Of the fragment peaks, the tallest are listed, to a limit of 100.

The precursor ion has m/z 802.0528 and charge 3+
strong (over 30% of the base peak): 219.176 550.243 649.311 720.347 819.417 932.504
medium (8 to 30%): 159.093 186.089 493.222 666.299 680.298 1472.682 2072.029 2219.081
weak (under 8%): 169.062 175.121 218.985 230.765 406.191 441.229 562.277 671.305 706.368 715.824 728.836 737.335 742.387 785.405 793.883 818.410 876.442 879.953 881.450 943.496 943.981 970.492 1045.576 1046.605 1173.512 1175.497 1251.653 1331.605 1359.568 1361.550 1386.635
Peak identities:
- y1+ +R, 175.12
- y3+ +AC[Carbamidomethyl], 406.19
- y4+ +S, 493.22
- y5+ +G, 550.24
- y6+ +V, 649.31
- y7+ +A, 720.35
- y8+ +V, 819.42
- y9+ +L, 932.50
- y10+ +L, 1045.58
- y19+, 2072.03
- y20+ +F, 2219.08
- b2+ +AN, 186.09
- b11+, 1173.51
- b12+ +W, 1359.57
- b13+ +L, 1472.68
- b2-NH3+, 169.06
- immonium W, 159.09
Assignment: ANFDAQQFAGTWLLVAVGSAC[Carbamidomethyl]R with a sodium ion in place of a proton (+21.982 Da); the site is not settled [probable]
Source protein: Complement component C8 gamma chain (C8G, P07360); Residues: 40-61; Organism: Homo sapiens; Precursor neutral mass: 2403.137 Da

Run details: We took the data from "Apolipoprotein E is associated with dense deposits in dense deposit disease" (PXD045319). Sample source (organism): Homo sapiens. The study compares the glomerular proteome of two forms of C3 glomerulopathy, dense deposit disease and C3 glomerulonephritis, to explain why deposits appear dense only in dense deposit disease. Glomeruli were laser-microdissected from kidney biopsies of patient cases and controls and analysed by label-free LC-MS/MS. Conditions of this sample: material: laser-microdissected glomeruli (FFPE kidney biopsy); clinical group: dense deposit disease. Proteins were cut into peptides with trypsin.